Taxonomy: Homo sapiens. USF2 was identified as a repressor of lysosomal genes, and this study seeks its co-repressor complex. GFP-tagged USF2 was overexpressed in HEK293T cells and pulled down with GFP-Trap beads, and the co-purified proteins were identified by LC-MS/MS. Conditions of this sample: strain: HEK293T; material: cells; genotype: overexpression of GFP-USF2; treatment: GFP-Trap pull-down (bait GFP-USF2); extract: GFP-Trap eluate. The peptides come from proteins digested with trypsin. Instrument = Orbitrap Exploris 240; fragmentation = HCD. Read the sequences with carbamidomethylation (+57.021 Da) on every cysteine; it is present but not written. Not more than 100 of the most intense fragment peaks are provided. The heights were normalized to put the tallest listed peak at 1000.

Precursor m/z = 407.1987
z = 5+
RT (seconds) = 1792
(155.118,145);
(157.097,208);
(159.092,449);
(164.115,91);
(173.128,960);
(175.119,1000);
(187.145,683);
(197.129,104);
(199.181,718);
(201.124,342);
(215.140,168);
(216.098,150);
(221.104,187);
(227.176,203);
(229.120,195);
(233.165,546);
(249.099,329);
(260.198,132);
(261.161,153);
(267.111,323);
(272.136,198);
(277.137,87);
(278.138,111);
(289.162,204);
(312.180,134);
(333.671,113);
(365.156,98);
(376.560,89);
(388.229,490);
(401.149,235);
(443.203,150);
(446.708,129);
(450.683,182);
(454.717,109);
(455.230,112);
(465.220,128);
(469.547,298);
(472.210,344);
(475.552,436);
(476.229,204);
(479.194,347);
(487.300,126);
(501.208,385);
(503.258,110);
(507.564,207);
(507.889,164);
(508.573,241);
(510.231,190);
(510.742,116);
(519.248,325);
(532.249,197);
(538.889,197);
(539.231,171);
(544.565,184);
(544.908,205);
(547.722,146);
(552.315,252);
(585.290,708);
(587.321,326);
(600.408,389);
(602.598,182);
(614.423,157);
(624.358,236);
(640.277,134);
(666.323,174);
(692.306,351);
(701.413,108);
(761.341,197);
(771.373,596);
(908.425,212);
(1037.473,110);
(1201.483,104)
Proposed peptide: LLGVEHSQMEHWLCHR, probability 99%
Mods: only the fixed ones | Explained intensity: 32% | Protein: Unconventional myosin-Vb (MYO5B, Q9ULV0) | Position in protein: 364-379 | Stretches of unproven order: G3-E5, S7-M9
Explained peaks:
175.119 → y1
199.181 → a2
585.290 → y4
771.373 → y5
159.092 → Imm-W
692.306 → y10++
472.210 → y3
519.248 → y7++
908.425 → y6
507.564 → y11+++
227.176 → b2
510.231 → y7-H2O++
602.598 → y14+++
312.180 → y2
640.277 → y9-NH3++
1037.473 → y7
454.717 → y6++